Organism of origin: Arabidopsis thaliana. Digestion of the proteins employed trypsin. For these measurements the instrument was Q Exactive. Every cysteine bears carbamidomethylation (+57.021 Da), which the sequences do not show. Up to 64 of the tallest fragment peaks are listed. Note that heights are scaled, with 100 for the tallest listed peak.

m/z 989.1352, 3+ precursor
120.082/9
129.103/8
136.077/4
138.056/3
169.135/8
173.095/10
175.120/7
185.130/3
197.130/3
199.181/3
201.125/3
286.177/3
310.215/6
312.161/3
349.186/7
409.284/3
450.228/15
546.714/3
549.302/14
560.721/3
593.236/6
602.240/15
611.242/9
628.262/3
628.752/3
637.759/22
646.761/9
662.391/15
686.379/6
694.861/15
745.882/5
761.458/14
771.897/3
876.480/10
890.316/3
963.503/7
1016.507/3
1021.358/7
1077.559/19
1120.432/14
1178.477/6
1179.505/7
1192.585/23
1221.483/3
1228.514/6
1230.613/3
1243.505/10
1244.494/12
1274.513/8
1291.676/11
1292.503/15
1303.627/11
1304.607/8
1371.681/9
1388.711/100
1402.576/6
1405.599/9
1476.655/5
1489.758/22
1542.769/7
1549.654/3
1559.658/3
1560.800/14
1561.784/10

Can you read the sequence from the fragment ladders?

The precursor ion at m/z 989.1352 carries charge 3+, so its neutral mass is 2964.384 Da.

y-ion ladder, read starting at the C-terminus, from H2O plus a proton (19.018):
y1 175.120: +156.102 = R
y3 349.186: +174.066 = a gap consistent with S + S
y4 450.228: +101.042 = T
y5 549.302: +99.074 = V
y6 662.391: +113.089 = L/I
y7 761.458: +99.067 = V
y8 876.480: +115.022 = D
y9 963.503: +87.023 = S
y10 1077.559: +114.056 = N
y11 1192.585: +115.026 = D
y13 1388.711: +196.126 = perhaps P + V (order unknown)
y14 1489.758: +101.047 = T
y15 1560.800: +71.042 = A
From: last y ion; to: whole peptide (MH+); difference: 1404.59 = an open gap

Beginning at a proton (1.007), read the b ions from the N-terminus:
b 890.316: +889.309 = an open gap
b 1021.358: +131.042 = M
b 1120.432: +99.074 = V
b 1221.483: +101.051 = T
b 1292.503: +71.020 = A
b 1405.599: +113.096 = L/I
b 1476.655: +71.056 = A

Sequence with mass gaps: [gap 889.309]MVTALAT[gap 196.126]DNSDVLVT[gap 174.066]R. L is written for L/I.

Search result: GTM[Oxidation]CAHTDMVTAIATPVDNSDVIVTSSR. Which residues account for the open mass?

889.309: GTM[Oxidation]C[Carbamidomethyl]AHTD, 889.306 by calculation
196.126: PV, 196.121 by calculation
174.066: SS, 174.064 by calculation
Its calculated mass is 2964.363 Da, and the precursor gives 2964.384.

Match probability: 95%
Explained peaks:
| m/z | ion |
|---|---|
| 169.14 | int PV-CO |
| 173.10 | int TA |
| 175.12 | y1+ |
| 185.13 | int AI |
| 197.13 | int PV |
| 201.13 | int VT |
| 286.18 | int TAI |
| 349.19 | y3+ |
| 450.23 | y4+ |
| 549.30 | y5+ |
| 560.72 | b10++ |
| 602.24 | b11-H2O++ |
| 611.24 | b11++ |
| 628.26 | int PVDNSD |
| 637.76 | b12-H2O++ |
| 646.76 | b12++ |
| 662.39 | y6+ |
| 694.86 | y13++ |
| 761.46 | y7+ |
| 771.90 | y15-H2O++ |
| 876.48 | y8+ |
| 890.32 | b8+ |
| 963.50 | y9+ |
| 1021.36 | b9+ |
| 1077.56 | y10+ |
| 1120.43 | b10+ |
| 1192.59 | y11+ |
| 1221.48 | b11+ |
| 1228.51 | b12-CH4SO+ |
| 1274.51 | b12-H2O+ |
| 1291.68 | y12+ |
| 1292.50 | b12+ |
| 1371.68 | y13-NH3+ |
| 1388.71 | y13+ |
| 1405.60 | b13+ |
| 1476.66 | b14+ |
| 1489.76 | y14+ |
| 1542.77 | y15-H2O+ |
| 1559.66 | b15-H2O+ |
| 1560.80 | y15+ |